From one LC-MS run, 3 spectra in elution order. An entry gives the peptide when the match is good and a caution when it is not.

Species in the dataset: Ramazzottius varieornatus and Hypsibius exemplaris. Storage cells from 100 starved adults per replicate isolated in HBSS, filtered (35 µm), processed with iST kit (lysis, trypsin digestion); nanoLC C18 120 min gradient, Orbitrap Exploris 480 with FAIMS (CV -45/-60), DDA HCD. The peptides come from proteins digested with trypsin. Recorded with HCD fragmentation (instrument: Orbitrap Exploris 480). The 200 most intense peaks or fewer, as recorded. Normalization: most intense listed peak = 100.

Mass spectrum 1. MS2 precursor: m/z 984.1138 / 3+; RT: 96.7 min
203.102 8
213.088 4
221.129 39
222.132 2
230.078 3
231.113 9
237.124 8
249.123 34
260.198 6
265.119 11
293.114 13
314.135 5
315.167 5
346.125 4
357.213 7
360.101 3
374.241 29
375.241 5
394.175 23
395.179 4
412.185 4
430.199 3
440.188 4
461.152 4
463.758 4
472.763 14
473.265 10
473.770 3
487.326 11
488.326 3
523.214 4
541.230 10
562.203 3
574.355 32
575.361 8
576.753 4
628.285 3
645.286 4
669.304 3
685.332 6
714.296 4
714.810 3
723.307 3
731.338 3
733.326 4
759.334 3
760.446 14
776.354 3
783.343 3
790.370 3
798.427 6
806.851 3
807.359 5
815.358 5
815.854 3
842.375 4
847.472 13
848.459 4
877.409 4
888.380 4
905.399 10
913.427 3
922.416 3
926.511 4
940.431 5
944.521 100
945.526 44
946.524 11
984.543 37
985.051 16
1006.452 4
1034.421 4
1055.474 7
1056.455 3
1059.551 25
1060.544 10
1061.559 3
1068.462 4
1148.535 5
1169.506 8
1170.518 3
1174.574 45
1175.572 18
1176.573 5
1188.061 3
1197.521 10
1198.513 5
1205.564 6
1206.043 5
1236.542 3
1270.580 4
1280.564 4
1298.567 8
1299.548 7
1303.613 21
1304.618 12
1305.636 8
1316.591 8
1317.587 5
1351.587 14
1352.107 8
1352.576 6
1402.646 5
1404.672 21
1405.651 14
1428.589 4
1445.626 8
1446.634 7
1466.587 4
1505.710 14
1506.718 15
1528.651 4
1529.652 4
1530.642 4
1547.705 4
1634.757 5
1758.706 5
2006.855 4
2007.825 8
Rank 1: FTYEN[Deamidated]GKVDNFETTEDDPSWSINIK
Estimated confidence: uncertain
Observed mass: 2949.320 Da
Assigned peaks: 203.102 (int TT), 213.088 (int DP), 221.129 (a2), 222.132 (a2+i), 230.078 (int DN), 231.113 (b2-H2O), 237.124 (int TY-CO), 249.123 (b2), 260.198 (y2), 265.119 (int TY), 293.114 (int YE), 315.167 (int SIN), 346.125 (int TED), 357.213 (y3-NH3), 374.241 (y3), 375.241 (y3+i), 394.175 (b3-H2O), 395.179 (b3-H2O+i), 412.185 (b3), 461.152 (int TEDD), 463.758 (y8-H2O^2), 472.763 (y8^2), 473.265 (y8^2+i), 473.770 (y8^2+2i), 487.326 (y4), 488.326 (y4+i), 523.214 (b4-H2O), 541.230 (b4), 574.355 (y5), 575.361 (y5+i), 576.753 (b10-NH3^2), 685.332 (int PSWSIN), 714.296 (b12-H2O^2), 714.810 (b12-NH3^2), 723.307 (b12^2), 760.446 (y6), 815.358 (b14-H2O^2), 815.854 (b14-H2O^2+i), 847.472 (y7), 922.416 (b8-H2O), 926.511 (y8-H2O), 940.431 (b8), 944.521 (y8), 945.526 (y8+i), 946.524 (y8+2i), 1055.474 (b9), 1059.551 (y9), 1169.506 (b10), 1170.518 (b10+i), 1174.574 (y10), 1175.572 (y10+i), 1176.573 (y10+2i), 1205.564 (y21^2), 1280.564 (b22-NH3^2), 1298.567 (b11-H2O), 1299.548 (b11-NH3), 1303.613 (y11), 1304.618 (y11+i), 1316.591 (b11), 1317.587 (b11+i), 1351.587 (y23^2), 1404.672 (y12), 1428.589 (b12-NH3), 1445.626 (b12), 1446.634 (b12+i), 1505.710 (y13), 1506.718 (y13+i), 1528.651 (b13-H2O), 1529.652 (b13-NH3), 1530.642 (b13-NH3+i), 1634.757 (y14), 2006.855 (b17)

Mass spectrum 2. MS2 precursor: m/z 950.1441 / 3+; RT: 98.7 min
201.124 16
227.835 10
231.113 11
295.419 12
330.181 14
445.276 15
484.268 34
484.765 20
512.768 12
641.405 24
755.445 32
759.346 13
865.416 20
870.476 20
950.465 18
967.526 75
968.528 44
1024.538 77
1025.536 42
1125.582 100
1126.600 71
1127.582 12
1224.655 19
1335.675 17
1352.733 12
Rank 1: FTVETFSAGAGNVDVQVTGPDGGPVAAGVK at M+1
Estimated confidence: probable
Monoisotopic mass: 2846.4087 Da
Observed mass: 2847.410 Da (M+1 peak)
Residues the ladder does not order: F1-V15, P24-V25, A26-K30
Assigned peaks: 201.124 (int TV), 231.113 (b2-H2O), 330.181 (b3-H2O), 445.276 (y5), 484.268 (y11^2), 512.768 (y12^2), 641.405 (y7), 755.445 (y9), 865.416 (b8-H2O), 870.476 (y10), 967.526 (y11), 968.528 (y11+i), 1024.538 (y12), 1025.536 (y12+i), 1125.582 (y13), 1224.655 (y14), 1335.675 (y15-NH3), 1352.733 (y15)

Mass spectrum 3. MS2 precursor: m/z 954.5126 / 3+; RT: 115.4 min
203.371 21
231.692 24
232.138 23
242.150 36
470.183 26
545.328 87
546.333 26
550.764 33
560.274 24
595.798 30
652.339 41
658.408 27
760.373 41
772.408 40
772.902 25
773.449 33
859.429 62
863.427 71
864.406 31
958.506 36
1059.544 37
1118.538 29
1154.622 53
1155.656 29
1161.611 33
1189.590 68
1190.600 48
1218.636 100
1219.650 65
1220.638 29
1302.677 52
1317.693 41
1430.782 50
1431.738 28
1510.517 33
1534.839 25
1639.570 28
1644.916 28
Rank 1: TSRIEFEPSAALQLVGGM[Oxidation]AIDLPSITK at M+1
Estimated confidence: probable
Monoisotopic mass: 2859.5052 Da
Observed mass: 2860.516 Da (M+1 peak)
Residues the ladder does not order: T1-E7, P8-A10, G17-I20, P23-K27
Assigned peaks: 242.150 (int LQ), 545.328 (y5), 546.333 (y5+i), 550.764 (b10-H2O^2), 658.408 (y6), 772.408 (b14^2), 773.449 (y7), 863.427 (b7), 1118.538 (b10), 1161.611 (y11), 1189.590 (b11), 1190.600 (b11+i), 1218.636 (y12), 1302.677 (b12), 1317.693 (y13), 1430.782 (y14)